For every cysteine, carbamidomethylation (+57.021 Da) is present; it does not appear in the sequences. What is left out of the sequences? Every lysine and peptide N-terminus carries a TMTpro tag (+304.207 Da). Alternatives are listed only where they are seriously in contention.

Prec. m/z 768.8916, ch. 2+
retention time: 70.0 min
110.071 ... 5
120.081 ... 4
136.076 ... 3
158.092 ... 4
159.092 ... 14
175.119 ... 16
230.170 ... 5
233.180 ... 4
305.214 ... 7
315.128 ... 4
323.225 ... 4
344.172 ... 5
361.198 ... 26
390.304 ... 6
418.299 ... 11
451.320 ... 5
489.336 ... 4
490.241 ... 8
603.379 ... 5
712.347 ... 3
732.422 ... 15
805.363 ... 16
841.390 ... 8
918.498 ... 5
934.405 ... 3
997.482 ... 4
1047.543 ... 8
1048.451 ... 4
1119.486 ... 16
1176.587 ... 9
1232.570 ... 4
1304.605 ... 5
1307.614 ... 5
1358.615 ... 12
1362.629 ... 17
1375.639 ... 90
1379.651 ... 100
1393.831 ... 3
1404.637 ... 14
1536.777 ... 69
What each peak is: y1-NH3 (158.092), imm. W (159.092), y1 (175.119), cleaved tag (305.214), internal-ANE (315.128), y2-NH3 (344.172), y2 (361.198), a1 (390.304), b1 (418.299), b2 (489.336), y3 (490.241), b3 (603.379), b4 (732.422), y5 (805.363), b5 (918.498), y6 (934.405), b6 (1047.543), y7 (1048.451), y8 (1119.486), b7 (1176.587), precursor (1536.777)
Assignment: IANEWEEWR
Confidence in the match: 0.99
Chemical formula: C64[13C]7H102N16[15N]2O20; Precursor mass error: -0.4 ppm; Share of listed intensity explained: 47%; Protein: Ecotropic viral integration site 5-like (Evi5l, A0A0G2K1A4); Species: Rattus norvegicus

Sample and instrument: Sample origin: Rattus norvegicus. Recorded for this sample: material: hippocampus; time: aged (70 weeks old at start); tmt mix: ethanol gavage and water gavage rats; fraction: 18. The peptides result from digestion with trypsin. Data acquired on Q Exactive HF.